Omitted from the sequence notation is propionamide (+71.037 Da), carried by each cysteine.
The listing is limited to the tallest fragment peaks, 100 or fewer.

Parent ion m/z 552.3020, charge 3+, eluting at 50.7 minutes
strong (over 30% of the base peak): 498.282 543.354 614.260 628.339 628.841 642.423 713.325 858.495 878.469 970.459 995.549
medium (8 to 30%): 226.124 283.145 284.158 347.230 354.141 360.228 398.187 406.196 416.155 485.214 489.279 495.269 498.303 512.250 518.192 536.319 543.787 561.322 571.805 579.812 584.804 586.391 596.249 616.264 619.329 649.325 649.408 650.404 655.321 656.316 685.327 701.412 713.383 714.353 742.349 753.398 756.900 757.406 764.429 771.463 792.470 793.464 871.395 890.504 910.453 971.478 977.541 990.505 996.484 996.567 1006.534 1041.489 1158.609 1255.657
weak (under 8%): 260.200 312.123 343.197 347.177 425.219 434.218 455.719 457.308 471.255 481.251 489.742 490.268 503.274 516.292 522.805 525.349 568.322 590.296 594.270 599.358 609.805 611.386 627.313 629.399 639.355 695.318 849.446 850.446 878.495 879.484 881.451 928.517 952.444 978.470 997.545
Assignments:
y2: 260.200
internal-PVS: 284.158
y3: 347.230
internal-HSE: 354.141
internal-PYHS: 485.214
y9-H2O^2: 489.279
y9^2: 498.282
y5-H2O: 525.349
y5: 543.354
y10^2: 579.812
internal-PYHSE: 614.260
y11-H2O^2: 619.329
y11^2: 628.339
y11^2 isotope: 628.841
y6: 642.423
internal-PYHSEV: 713.325
y13^2: 713.383
y14^2: 756.900
y14^2 isotope: 757.406
y7: 771.463
y8: 858.495
y9-H2O: 977.541
y9: 995.549
y10: 1158.609
y11: 1255.657
Interpretation: AASGIPYHSEVPVSLK (very strong)
Formula: C75H119N19O23 | Backbone bonds with an ion: 11 of 15 | Source protein: Spectrin beta chain, non-erythrocytic 1 (SPTBN1, Q01082) | Protein positions: 2243-2258 | Species: Homo sapiens | Precursor neutral mass: 1653.884 Da | Peptide ends: one end was not made by the enzyme | Residues the ladder does not order: G4-I5, P12-V13, L15-K16

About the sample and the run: The sample was sourced from Homo sapiens. Recorded for this sample: material: cerebral cortex; clinical group: Alzheimer disease; extract: sarkosyl-insoluble fraction. Protein digestion was performed with trypsin. The spectra were recorded on timsTOF Pro.